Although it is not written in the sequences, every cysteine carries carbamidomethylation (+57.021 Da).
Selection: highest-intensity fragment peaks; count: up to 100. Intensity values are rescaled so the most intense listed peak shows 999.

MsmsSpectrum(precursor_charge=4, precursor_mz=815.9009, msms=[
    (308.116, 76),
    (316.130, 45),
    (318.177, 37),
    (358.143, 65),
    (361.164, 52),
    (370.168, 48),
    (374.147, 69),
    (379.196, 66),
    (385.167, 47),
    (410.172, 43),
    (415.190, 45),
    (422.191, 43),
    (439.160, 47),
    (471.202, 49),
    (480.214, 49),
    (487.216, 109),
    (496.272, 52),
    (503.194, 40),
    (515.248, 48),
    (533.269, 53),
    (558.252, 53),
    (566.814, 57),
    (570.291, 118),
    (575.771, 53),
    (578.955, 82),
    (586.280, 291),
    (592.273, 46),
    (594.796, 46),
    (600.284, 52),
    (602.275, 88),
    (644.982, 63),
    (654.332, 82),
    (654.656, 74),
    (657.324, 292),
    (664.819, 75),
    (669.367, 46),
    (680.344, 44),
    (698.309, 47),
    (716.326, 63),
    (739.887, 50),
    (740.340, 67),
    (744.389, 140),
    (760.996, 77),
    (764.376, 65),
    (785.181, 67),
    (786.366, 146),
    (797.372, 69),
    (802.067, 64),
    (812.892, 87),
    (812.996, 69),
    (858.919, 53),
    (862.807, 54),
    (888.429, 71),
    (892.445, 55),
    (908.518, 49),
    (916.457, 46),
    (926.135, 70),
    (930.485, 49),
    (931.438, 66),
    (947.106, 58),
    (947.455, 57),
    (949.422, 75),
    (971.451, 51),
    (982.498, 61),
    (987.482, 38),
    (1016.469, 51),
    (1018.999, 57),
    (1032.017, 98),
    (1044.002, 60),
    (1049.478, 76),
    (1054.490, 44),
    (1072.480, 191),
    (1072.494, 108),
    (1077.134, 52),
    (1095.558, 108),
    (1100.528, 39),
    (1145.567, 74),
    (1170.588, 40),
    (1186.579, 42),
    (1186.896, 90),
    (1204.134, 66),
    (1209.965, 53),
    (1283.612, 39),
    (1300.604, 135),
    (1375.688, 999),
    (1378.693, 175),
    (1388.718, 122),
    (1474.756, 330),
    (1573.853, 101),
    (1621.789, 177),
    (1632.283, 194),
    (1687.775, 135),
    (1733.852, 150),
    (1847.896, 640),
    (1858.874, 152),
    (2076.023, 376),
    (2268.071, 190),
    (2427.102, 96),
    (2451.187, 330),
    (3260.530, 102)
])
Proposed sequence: PSSSQVAEGQTLDLNCVVPGQSHAQVTWHK (90%)
Mods: only the fixed ones; Formula: C139H218N42O47S; Calculated mass: 3259.5680 Da; Cleavages seen: 13 of 29; Protein match: Basement membrane-specific heparan sulfate proteoglycan core protein (HSPG2, P98160); Species: Homo sapiens; Specificity: one end was not made by the enzyme; Order taken from the database: P1-Q5, G9-Q10, P19-K30
Fragment annotation: 374.147 internal NCV | 487.216 b5 | 503.194 internal DLNC | 586.280 b6 | 654.332 y17+++ | 657.324 b7 | 786.366 b8 | 858.919 y15-NH3++ | 892.445 y24+++ | 971.451 b10 | 1054.490 b11-H2O | 1072.494 b11 | 1145.567 y20++ | 1300.604 b13 | 1375.688 y12 | 1378.693 y25-H2O++ | 1474.756 y13 | 1573.853 y14 | 1687.775 b16 | 1733.852 y15 | 1847.896 y16 | 2076.023 y18

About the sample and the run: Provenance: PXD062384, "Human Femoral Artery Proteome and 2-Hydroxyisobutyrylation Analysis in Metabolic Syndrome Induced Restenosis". Taxon: Homo sapiens. Enzyme: trypsin. Mass spectrometer used: timsTOF Pro. The peak lists were processed by MaxQuant, which moves fragments of known charge to their 1+ m/z.